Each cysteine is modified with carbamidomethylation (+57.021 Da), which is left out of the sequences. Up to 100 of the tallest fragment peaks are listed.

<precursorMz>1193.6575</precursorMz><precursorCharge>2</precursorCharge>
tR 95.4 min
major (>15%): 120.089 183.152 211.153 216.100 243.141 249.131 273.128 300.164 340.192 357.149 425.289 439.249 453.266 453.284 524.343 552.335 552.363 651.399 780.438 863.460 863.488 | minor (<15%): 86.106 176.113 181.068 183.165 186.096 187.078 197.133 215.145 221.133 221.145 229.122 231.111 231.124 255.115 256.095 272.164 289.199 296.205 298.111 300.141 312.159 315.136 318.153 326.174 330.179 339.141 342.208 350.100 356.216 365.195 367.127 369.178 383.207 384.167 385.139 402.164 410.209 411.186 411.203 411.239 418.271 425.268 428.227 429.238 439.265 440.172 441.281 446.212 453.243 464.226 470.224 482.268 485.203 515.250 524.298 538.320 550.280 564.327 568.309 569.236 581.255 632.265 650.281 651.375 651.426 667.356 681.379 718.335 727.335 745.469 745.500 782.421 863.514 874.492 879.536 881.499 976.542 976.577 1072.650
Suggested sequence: FTSQGELVPLEIVVETILSAIK
Est. probability: 90%
Not ruled out: none close
Modifications: none; Molecular formula: C110H184N24O34; Precursor mass error: -16.9 ppm; Matched intensity: 9%; From protein: Adenylate kinase (adk, P56104); Protein positions: 56-77; Neutral mass: 2385.300 Da; Residues whose order the peaks leave open: F1-T2, S3-Q4, G5-E6, L7-I12, T16-L18, S19-K22
Peak annotations:
- y4, 418.271
- y7, 745.469
- y8, 874.492
- y10, 1072.650
- b2, 249.131
- b4, 464.226
- b6, 650.281
- b2-H2O, 231.111
- b3-H2O, 318.153
- b4-H2O, 446.212
- b6-H2O, 632.265
- a2, 221.133

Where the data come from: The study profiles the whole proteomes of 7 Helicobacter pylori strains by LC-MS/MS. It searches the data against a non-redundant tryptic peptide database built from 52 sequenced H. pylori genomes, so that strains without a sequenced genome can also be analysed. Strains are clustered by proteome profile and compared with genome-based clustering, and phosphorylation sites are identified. The sample: organism: Helicobacter pylori. Protein cleavage by trypsin.